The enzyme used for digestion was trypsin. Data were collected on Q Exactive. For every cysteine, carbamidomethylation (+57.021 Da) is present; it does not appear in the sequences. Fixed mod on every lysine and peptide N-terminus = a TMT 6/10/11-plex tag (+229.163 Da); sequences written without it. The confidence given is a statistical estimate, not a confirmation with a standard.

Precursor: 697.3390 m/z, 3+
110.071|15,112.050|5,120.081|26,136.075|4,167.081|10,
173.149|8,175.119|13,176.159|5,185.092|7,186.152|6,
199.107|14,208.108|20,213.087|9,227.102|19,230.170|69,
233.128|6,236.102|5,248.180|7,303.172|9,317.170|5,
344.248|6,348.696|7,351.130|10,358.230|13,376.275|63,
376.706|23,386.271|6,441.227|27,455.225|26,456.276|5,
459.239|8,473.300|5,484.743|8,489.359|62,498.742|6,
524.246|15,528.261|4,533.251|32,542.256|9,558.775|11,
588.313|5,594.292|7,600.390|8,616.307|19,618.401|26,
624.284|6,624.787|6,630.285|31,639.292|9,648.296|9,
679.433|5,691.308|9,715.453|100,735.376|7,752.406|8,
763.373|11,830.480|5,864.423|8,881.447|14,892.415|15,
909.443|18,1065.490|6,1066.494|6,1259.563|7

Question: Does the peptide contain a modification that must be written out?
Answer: Yes, specifically phosphorylation on S7.

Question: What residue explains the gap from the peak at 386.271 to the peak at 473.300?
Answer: That is a gap of 87.029, so it matches serine (S) (residue mass 87.032).

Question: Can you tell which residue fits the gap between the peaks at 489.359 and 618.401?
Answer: The residue matching the gap of 129.042 is glutamate (E), residue mass 129.043.

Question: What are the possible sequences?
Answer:
* RSCFESS(ph)PDPELK - 0.95

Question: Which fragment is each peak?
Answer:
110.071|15 ?,112.050|5 ?,120.081|26 imm F,136.075|4 ?,167.081|10 ?,
173.149|8 ?,175.119|13 ?,176.159|5 ?,185.092|7 int PD-28,186.152|6 ?,
199.107|14 int PE-28,208.108|20 ?,213.087|9 int PD,227.102|19 int PE,230.170|69 intact tag,
233.128|6 ?,236.102|5 ?,248.180|7 ?,303.172|9 ?,317.170|5 b3^2+,
344.248|6 ?,348.696|7 ?,351.130|10 ?,358.230|13 y4^2+,376.275|63 y1,
376.706|23 ?,386.271|6 b1,441.227|27 ?,455.225|26 b5^2+,456.276|5 b2-17,
459.239|8 ?,473.300|5 b2,484.743|8 ?,489.359|62 y2,498.742|6 b6^2+,
524.246|15 ?,528.261|4 ?,533.251|32 b7-98^2+,542.256|9 ?,558.775|11 ?,
588.313|5 ?,594.292|7 ?,600.390|8 y3-18,616.307|19 b3-17,618.401|26 y3,
624.284|6 ?,624.787|6 ?,630.285|31 ?,639.292|9 b9-98^2+,648.296|9 ?,
679.433|5 ?,691.308|9 ?,715.453|100 y4,735.376|7 ?,752.406|8 ?,
763.373|11 b4-17,830.480|5 y5,864.423|8 ?,881.447|14 a5,892.415|15 b5-17,
909.443|18 b5,1065.490|6 b7-98,1066.494|6 b7-98 13C,1259.563|7 ?

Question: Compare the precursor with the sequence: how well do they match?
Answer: The theoretical value, m/z 697.3392, yields a relative error of -0.3 ppm.

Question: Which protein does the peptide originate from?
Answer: Serine/arginine repetitive matrix protein 2 (SRRM2, Q9UQ35), residues 870 to 882.

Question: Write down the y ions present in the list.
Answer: y1, y2, y3, y4 and y5.